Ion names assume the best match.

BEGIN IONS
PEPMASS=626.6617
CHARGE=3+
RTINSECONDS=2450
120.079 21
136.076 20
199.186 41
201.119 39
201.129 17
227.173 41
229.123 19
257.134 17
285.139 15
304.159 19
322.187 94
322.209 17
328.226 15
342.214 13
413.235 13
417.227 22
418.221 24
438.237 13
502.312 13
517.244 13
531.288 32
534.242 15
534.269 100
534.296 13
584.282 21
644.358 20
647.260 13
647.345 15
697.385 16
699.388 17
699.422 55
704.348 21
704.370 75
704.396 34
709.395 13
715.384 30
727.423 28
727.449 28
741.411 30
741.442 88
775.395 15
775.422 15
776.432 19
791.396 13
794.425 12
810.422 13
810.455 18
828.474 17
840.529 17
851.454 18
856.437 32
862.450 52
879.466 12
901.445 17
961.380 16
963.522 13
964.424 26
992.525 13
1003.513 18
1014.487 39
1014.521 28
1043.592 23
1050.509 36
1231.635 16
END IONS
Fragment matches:
322.187,y2 +FR
534.269,y4 +PD
647.345,y5 +I
704.370,y6 +G
775.422,y7 +A
862.450,y8 +S
1050.509,y10 +ST
227.173,b2 +II
328.226,b3 +T
715.384,b8
828.474,b9 +I
1231.635,b14
517.244,y4-NH3
810.455,b9-H2O
120.079,imm F
Rank 1: IITMAGAGISTSAGIPDFR, 99%
Modified residues: none
Chemical formula: C82H136N22O26S
Theoretical neutral mass: 1876.9717 Da
Matched intensity: 34%
Bonds covered: 10 of 18
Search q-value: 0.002
Neutral mass: 1876.963 Da

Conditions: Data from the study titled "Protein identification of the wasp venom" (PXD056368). Descriptive proteome analysis of the venom of the wasp Vespa mandarinia, alongside peptidome and metabolome analyses, to catalogue venom proteins, toxic peptides and bioactive metabolites. This dataset has a single proteomics run and no comparison groups. The protease used was trypsin. Spectrometer: TripleTOF 5600+.